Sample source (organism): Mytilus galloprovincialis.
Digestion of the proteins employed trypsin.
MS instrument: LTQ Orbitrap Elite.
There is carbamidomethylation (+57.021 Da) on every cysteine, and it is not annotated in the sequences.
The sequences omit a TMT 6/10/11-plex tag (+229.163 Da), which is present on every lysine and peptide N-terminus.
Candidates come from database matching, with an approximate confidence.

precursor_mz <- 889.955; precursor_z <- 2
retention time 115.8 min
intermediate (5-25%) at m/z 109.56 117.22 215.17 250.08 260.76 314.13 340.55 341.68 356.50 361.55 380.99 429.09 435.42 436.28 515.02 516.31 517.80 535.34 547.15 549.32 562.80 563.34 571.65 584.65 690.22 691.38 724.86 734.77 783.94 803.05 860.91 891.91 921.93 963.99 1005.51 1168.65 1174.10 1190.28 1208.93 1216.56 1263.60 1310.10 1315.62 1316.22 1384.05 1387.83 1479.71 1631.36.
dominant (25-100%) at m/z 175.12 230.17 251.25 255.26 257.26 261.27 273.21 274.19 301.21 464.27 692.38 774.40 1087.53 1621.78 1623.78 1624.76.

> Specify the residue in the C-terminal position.
Arginine (R).

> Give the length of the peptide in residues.
13 residues in total.

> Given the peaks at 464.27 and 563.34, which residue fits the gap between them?
A difference of 99.07 is observed; it matches valine (V), residue mass 99.07.

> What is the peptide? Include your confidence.
AYVEPTDEELEVR
P(correct): 99%

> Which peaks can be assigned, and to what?
175.12 is y1 +R; 274.19 is y2 +V; 516.31 is y4 +LE; 774.40 is y6 +EE; 1087.53 is y9 +PTD; 1216.56 is y10 +E; 1315.62 is y11 +V; 301.21 is b1 +A; 464.27 is b2 +Y; 563.34 is b3 +V; 692.38 is b4 +E; 1005.51 is b7 +PTD; 273.21 is a1; 436.28 is a2; 535.34 is a3; 314.13 is PTD internal; 230.17 is tag ion

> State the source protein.
AP-3 complex subunit delta (MGAL_10B013723, A0A8B6GT04), residues 665 to 677.

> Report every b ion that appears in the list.
b1, b2, b3, b4 and b7.

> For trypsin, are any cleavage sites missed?
None were missed.

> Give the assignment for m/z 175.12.
The annotation at m/z 175.12 is y1, which stands for the last residue (R), charge 1+.